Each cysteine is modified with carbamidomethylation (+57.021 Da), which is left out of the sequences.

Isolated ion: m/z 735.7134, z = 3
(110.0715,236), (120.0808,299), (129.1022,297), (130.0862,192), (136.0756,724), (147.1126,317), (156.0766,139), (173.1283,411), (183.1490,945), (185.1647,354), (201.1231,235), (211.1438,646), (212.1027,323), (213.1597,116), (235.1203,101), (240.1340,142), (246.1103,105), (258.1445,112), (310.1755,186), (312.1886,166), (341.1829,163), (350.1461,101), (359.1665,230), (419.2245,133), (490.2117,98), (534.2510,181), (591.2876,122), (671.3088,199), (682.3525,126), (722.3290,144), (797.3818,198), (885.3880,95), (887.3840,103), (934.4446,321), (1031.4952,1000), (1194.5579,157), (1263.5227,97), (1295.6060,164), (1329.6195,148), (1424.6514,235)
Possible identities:
1. LPLTGSLVETYPHDLQMYK 99%
Modified residues: none
Elemental formula: C101H157N23O30S
Theoretical neutral mass: 2204.1187 Da
Mass error: -0.2 ppm
Explained intensity: 78%
Stretches of unproven order: L1-P2, L3-V8, L15-M17
Fragment matches: {"1031.4952": "y8", "183.1490": "a2", "136.0756": "Imm-Y", "211.1438": "b2", "173.1283": "int. SL-CO", "185.1647": "int. LV-CO", "934.4446": "y7", "147.1126": "y1", "129.1022": "y1-H2O", "110.0715": "Imm-H", "201.1231": "int. SL", "1424.6514": "y11", "797.3818": "y6", "130.0862": "y1-NH3", "310.1755": "y2", "312.1886": "int. PLT", "1295.6060": "y10", "1194.5579": "y9", "722.3290": "int. PHDLQM", "240.1340": "int. GSL-H2O", "682.3525": "y5", "591.2876": "int. PHDLQ", "213.1597": "int. LV", "258.1445": "int. GSL", "246.1103": "int. TGS", "350.1461": "int. PHD", "235.1203": "int. PH"}

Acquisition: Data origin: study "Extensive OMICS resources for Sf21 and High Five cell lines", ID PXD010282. The study covers Spodoptera frugiperda and Trichoplusia ni. Sample details: strain: Sf21; material: cells; extract: tryptic peptides, high pH reversed-phase prefractionated; method: MaxQuant Andromeda peak list, HCD FTMS. The protein sample was treated with trypsin for digestion. Processing: isotope clusters collapsed and converted to charge 1; other peaks left as measured.